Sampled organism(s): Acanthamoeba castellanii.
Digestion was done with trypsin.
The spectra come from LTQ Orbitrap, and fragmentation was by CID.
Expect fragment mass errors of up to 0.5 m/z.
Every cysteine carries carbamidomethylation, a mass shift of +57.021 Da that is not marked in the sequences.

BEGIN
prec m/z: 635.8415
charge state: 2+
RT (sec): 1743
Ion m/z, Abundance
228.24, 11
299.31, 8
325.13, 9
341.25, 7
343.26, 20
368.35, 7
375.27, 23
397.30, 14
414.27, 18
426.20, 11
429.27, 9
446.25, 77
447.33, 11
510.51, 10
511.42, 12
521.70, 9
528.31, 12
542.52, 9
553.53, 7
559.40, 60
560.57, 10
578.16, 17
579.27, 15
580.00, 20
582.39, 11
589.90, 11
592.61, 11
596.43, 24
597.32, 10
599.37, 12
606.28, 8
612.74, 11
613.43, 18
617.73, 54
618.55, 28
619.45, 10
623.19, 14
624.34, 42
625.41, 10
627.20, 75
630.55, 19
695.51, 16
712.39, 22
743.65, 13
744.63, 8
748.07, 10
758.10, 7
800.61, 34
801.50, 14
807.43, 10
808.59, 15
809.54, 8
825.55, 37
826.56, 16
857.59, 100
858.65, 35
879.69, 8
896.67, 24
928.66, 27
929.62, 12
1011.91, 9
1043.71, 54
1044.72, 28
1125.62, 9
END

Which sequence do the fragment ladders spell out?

With a charge of 2+, the precursor at m/z 635.8415 amounts to 1269.668 Da as a neutral molecule.

From a start of water plus a proton (19.018), the y ions read from the C-terminal end:
y(n) 375.27: +356.25 = residues not identified by this step
y(n) 446.25: +70.98 = A
y(n) 559.40: +113.15 = L/I
y(n) 630.55: +71.15 = A
y(n) 743.65: +113.10 = L/I
y(n) 800.61: +56.96 = G
y(n) 857.59: +56.98 = G
y(n) 928.66: +71.07 = A
y(n) 1043.71: +115.05 = D
From: last y ion; to: whole peptide (MH+); difference: 226.97 = maybe A + R, or K/Q + V, or L/I + N; order not shown

The b series goes from the N-terminus, and its starting value is a proton (1.007):
b2 228.24: +227.23 = maybe A + R, or K/Q + V, or L/I + N; order not shown
b3 343.26: +115.02 = D
b4 414.27: +71.01 = A
b(n) 528.31: +114.04 = maybe N, or G + G
b(n) 712.39: +184.08 = maybe A + L/I, or P + S; order not shown
b(n) 825.55: +113.16 = L/I
b(n) 896.67: +71.12 = A
From the last b ion up to MH+ less water: 356.00 = residues not identified by this step

Combined: [gap 227.23]DAGGLALA[gap 356.25]. These steps give only the mass of each gap. Mass does not tell L from I, so L stands for either.

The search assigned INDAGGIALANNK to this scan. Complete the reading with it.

227.23: IN, 227.127 by calculation
356.25: NNK, 356.181 by calculation
Calculated mass 1269.668 Da; observed 1269.668 Da.

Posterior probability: 99%
Labelled peaks: {"b2": 228.24, "b3": 343.26, "y3": 375.27, "b4-NH3": 397.30, "b4": 414.27, "y4-NH3 or y9++": 429.27, "y4": 446.25, "y4 13C": 447.33, "b6": 528.31, "y5": 559.40, "y5 13C": 560.57, "y6-NH3 or a7": 613.43, "b7-NH3": 624.34, "b7-NH3 13C": 625.41, "precursor-H2O++": 627.20, "y6": 630.55, "b8-NH3": 695.51, "b8": 712.39, "y7": 743.65, "y7 13C": 744.63, "y8": 800.61, "y8 13C": 801.50, "b9-NH3": 808.59, "b9-NH3 13C": 809.54, "b9": 825.55, "b9 13C": 826.56, "y9": 857.59, "y9 13C": 858.65, "b10-NH3": 879.69, "b10": 896.67, "y10": 928.66, "y10 13C": 929.62, "y11": 1043.71, "y11 13C": 1044.72}